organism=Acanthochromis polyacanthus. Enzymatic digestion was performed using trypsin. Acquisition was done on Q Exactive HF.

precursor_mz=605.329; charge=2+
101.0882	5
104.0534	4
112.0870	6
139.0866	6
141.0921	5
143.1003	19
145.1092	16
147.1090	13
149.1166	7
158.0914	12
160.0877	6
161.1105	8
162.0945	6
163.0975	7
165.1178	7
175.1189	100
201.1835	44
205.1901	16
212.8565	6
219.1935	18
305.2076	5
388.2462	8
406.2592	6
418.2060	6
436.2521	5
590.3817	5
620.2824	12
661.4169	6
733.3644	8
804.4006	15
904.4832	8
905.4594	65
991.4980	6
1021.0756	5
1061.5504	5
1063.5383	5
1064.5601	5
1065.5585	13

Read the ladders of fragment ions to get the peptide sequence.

The 2+ precursor at m/z 605.329 corresponds to a neutral mass of 1208.643 Da.

y series | from C-terminus | start H2O + H+ (19.018):
y1 175.1189: +156.1011 = R
y ion 418.2060: +243.0871 = tentatively D + Q, or E + N, or G + W, order unknown
y ion 620.2824: +202.0764 = tentatively A + M, or C + V, or D + S, or T + T, order unknown
y ion 733.3644: +113.0820 = L/I
y ion 804.4006: +71.0362 = A
Mass difference, last y ion to MH+: 405.25 = T with the terminal +304.21

b ions in order from the N-terminus, measured from a proton (1.007):
b1 406.2592: +405.2519 = T with the terminal +304.21
b3 590.3817: +184.1225 = tentatively A + L/I, order unknown
b4 661.4169: +71.0352 = A

Joining the ladders at b 661.4169 and y 418.2060: 131.04 = M

The steps fix [+304.2054]-TALAM<gap 243.0871>R, where a mass stands for residues that they leave open. L = Leu or Ile.

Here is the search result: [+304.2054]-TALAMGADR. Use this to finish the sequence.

243.0871 = GAD (calculated 243.086)
Peptide mass: 1208.649 Da (calculated).

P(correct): 99%
What each peak is: 104.0534 -> immonium M, 112.0870 -> immonium R-17, 158.0914 -> y1-17, 175.1189 -> y1, 406.2592 -> b1, 418.2060 -> y4, 590.3817 -> b3, 620.2824 -> y6, 661.4169 -> b4, 733.3644 -> y7, 804.4006 -> y8